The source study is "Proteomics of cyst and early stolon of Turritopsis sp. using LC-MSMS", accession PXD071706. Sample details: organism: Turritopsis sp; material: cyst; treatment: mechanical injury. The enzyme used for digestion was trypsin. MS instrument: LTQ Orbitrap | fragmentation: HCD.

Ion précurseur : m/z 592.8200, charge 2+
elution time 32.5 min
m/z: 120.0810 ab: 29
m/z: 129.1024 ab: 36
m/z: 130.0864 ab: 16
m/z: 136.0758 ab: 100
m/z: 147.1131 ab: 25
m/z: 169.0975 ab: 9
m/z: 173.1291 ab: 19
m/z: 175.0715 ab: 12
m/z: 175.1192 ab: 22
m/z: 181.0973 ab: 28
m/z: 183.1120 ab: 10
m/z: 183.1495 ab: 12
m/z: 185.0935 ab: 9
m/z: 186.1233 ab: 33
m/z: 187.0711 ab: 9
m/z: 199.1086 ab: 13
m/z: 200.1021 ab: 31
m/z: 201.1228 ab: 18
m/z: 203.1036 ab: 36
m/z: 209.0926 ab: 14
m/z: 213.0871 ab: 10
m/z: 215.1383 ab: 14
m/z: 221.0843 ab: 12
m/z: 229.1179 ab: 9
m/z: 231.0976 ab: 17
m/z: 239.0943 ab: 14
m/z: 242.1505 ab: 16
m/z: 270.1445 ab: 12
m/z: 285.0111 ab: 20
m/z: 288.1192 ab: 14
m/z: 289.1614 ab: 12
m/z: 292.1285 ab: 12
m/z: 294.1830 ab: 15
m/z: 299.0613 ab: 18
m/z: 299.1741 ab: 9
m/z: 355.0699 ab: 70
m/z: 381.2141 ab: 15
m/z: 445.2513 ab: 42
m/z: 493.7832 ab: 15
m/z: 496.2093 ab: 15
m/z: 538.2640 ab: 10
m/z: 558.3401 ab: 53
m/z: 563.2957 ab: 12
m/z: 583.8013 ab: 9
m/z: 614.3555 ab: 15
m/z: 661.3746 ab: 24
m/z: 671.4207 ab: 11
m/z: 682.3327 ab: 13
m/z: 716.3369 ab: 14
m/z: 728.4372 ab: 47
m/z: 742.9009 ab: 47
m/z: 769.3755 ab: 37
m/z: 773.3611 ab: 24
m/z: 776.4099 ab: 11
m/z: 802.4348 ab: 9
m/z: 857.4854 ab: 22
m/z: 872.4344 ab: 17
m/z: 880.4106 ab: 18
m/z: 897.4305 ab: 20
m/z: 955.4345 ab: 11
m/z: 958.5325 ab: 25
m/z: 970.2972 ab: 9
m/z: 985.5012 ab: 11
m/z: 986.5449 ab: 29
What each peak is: 175.1192 is y1, 289.1614 is y2, 445.2513 is y4, 558.3401 is y5, 671.4207 is y6, 728.4372 is y7, 857.4854 is y8, 958.5325 is y9, 209.0926 is b2-H2O, 496.2093 is b5-H2O, 199.1086 is a2, 288.1192 is internal-TEG
Candidate peptides:
  EPTEGIIGVNR - 0.99
Mass error: +4.8 ppm
Bonds covered: 8 of 10
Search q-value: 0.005
Specificity: one end was not made by the enzyme
Residues the ladder does not order: E1-P2, G8-V9